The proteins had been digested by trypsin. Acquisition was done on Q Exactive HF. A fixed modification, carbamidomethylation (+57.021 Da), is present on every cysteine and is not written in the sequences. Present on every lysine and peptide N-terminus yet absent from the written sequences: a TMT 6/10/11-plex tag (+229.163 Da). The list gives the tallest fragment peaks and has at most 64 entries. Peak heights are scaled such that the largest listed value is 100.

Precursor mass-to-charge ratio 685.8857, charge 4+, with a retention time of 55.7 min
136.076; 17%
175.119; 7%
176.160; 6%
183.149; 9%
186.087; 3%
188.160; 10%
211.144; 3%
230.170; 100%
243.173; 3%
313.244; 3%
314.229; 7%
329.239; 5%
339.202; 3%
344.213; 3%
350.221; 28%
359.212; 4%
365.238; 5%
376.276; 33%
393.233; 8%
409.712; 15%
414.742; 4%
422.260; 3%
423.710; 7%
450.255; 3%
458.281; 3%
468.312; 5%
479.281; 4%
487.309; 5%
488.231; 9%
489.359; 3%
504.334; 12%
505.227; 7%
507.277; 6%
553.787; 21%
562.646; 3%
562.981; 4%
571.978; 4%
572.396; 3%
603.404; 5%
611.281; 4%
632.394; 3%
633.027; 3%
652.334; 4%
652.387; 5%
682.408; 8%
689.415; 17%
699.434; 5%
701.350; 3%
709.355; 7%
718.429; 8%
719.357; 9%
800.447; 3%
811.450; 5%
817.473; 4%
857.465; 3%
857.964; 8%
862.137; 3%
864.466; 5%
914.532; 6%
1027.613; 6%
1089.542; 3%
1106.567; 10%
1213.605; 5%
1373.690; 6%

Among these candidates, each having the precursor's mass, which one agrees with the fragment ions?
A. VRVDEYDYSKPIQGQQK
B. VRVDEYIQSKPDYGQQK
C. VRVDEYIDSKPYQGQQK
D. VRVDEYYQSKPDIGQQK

A. Tally of matched b and y ions: 15 for A, 9 for B, 10 for C and 9 for D.

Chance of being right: 0.99
Annotation: whole tag (230.170); y1 (376.276); b4 2+ (350.221); b7 2+ (553.787); imm. Y (136.076); y4 (689.415); y2 (504.334); b7 (1106.567); b4-NH3 (682.408); y7 (1027.613); b2-NH3 (468.312); b4 (699.434); b5-NH3 (811.450); y2-NH3 (487.309); b1 (329.239); b10 3+ (571.978); b5 2+ (414.742); y5 (817.473); b2 2+ (243.173); b7-NH3 (1089.542); internal PIQ (339.202); y3 (632.394); y5-NH3 (800.447); b10 2+ (857.465)